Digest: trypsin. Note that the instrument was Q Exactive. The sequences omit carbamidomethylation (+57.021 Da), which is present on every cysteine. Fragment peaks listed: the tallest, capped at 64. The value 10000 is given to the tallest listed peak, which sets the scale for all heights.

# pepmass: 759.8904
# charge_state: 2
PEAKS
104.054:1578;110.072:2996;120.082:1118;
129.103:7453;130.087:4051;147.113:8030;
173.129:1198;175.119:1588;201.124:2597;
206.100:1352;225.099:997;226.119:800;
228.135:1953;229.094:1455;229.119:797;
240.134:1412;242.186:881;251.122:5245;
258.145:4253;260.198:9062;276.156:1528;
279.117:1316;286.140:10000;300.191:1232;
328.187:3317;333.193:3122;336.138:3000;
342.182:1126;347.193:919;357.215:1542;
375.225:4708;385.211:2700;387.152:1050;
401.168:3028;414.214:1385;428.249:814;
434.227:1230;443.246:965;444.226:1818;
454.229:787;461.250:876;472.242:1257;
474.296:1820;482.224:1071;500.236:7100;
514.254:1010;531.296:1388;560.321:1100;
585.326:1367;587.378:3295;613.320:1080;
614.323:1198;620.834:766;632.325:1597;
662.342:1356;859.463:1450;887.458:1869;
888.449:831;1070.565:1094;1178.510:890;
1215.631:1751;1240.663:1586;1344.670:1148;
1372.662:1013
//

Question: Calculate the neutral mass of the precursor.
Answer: That works out to 1517.766 Da: (m/z − 1.00728) × 2.

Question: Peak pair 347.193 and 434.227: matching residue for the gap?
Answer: The observed gap, 87.034, agrees with the residue mass of serine (S), 87.032.

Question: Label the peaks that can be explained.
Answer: 147.113 y1 +K; 276.156 y2 +E; 347.193 y3 +A; 434.227 y4 +S; 632.325 y6 +PT; 1070.565 y10; 1240.663 y12 +GL; 620.834 y12++; 279.117 b2 +MF; 336.138 b3 +G; 662.342 b6 +LGR; 887.458 b8 +PQ; 444.226 b8++; 1372.662 b13; 129.103 y1-H2O; 130.087 y1-NH3; 258.145 y2-H2O; 614.323 y6-H2O; 613.320 b12-H2O++; 251.122 a2; 859.463 a8; 1344.670 a13; 228.135 internal-GLG; 286.140 internal-PTS; 104.054 imm M; 120.082 imm F

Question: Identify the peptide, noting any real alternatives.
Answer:
- MFGLGRPQPTSAEK | 99%

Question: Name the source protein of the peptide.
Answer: Mitochondrial import inner membrane translocase subunit tim10 (tim10, Q9C0N3), residues 1 to 14.

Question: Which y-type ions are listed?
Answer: y1, y2, y3, y4, y6, y10 and y12.

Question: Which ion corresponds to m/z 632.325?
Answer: That peak, m/z 632.325, is y6: the last 6 residues (PTSAEK), charge 1+.

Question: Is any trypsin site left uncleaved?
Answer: No missed cleavages.